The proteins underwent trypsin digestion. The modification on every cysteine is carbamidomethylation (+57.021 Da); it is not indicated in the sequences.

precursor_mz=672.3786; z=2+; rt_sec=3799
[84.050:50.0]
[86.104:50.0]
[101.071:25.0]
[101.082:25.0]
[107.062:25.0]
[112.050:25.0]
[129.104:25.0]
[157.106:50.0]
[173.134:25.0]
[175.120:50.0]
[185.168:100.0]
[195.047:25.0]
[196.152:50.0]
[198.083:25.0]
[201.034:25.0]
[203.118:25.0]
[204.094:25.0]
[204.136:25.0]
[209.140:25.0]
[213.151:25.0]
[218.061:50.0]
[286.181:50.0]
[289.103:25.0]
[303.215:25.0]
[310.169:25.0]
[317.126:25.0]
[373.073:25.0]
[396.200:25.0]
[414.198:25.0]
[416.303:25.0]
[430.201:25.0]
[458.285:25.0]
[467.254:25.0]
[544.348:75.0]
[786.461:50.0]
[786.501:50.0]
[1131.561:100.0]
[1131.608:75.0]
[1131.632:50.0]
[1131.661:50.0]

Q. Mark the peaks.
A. 101.071 (imm Q) | 157.106 (y1-H2O) | 175.120 (y1) | 185.168 (a2) | 286.181 (y2-NH3) | 303.215 (y2) | 317.126 (internal VGC) | 416.303 (y3) | 430.201 (b4) | 544.348 (y4) | 786.501 (y6) | 1131.608 (y9)

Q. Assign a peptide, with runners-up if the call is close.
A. LVGCQIEQIKR
Chance of being right: 99%

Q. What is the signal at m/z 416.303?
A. At m/z 416.303 the ion is y3, which denotes the last 3 residues (IKR), charge 1+.

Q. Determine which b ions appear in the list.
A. b4.

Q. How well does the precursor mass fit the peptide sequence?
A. The m/z should be 672.3768 in theory, so the error is +2.6 ppm.

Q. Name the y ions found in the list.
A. y1, y2, y3, y4, y6 and y9.